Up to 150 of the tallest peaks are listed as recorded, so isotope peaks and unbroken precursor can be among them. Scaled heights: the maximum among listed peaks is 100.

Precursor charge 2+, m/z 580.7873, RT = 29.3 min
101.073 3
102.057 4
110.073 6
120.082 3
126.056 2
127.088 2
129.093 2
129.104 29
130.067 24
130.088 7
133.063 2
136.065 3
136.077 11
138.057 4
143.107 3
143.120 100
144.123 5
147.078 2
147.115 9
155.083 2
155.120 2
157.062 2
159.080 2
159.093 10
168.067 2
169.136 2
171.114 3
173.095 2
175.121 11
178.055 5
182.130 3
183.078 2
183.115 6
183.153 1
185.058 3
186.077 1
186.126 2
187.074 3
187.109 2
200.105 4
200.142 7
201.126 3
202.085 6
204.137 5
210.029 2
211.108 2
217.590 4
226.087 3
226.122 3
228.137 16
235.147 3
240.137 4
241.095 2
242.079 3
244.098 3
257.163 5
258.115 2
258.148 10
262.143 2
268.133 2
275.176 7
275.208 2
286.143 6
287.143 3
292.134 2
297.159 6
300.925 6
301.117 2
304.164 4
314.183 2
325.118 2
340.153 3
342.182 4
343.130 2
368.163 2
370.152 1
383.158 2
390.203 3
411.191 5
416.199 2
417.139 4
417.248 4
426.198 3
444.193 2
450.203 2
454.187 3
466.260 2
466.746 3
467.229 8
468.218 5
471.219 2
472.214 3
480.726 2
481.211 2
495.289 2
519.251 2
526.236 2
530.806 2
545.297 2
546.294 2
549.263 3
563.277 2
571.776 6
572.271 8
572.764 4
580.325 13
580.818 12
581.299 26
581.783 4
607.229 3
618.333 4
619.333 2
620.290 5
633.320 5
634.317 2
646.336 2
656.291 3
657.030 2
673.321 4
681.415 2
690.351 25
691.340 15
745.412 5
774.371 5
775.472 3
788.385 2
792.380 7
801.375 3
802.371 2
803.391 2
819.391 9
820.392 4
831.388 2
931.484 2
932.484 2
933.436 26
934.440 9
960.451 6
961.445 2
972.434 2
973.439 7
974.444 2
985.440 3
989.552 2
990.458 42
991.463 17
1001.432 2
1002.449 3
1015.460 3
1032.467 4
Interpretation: (cam)-IGNEGSEIER, 0.85
Modified residues: carbamidomethylation on the N-terminus | Precursor mass error: +11.3 ppm | Share of listed intensity explained: 42% | Bonds covered: 9 of 9 | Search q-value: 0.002 | Source protein: Lactonase family protein (KII88_00795, A0AB35FXC4) | Protein positions: 270-279 | Neutral mass: 1159.560 Da
Identified fragments: 175.12 is y1 | 304.16 is y2 | 417.25 is y3 | 546.29 is y4 | 633.32 is y5 | 690.35 is y6 | 819.39 is y7 | 933.44 is y8 | 467.23 is y8++ | 990.46 is y9 | 171.11 is b1 | 228.14 is b2 | 342.18 is b3 | 471.22 is b4 | 673.32 is y6-NH3 | 801.38 is y7-H2O | 972.43 is y9-H2O | 973.44 is y9-NH3 | 143.12 is a1 | 200.14 is a2 | 314.18 is a3 | 571.78 is parent-H2O++ | 572.27 is parent-NH3++ | 159.08 is internal EG-CO | 187.07 is internal EG | 301.12 is internal GNE | 102.06 is imm(E) | 144.12 is a1 isotope | 802.37 is y7-H2O isotope | 820.39 is y7 isotope | 934.44 is y8 isotope | 974.44 is y9-NH3 isotope | 991.46 is y9 isotope

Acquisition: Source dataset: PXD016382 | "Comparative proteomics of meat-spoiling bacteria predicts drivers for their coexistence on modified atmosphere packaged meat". The sample: material: bacterial cells; medium: meat simulation medium; time: exponential growth phase. Digestion: trypsin. The peptide ions were fragmented by HCD; the mass spectrometer was Q Exactive HF-X.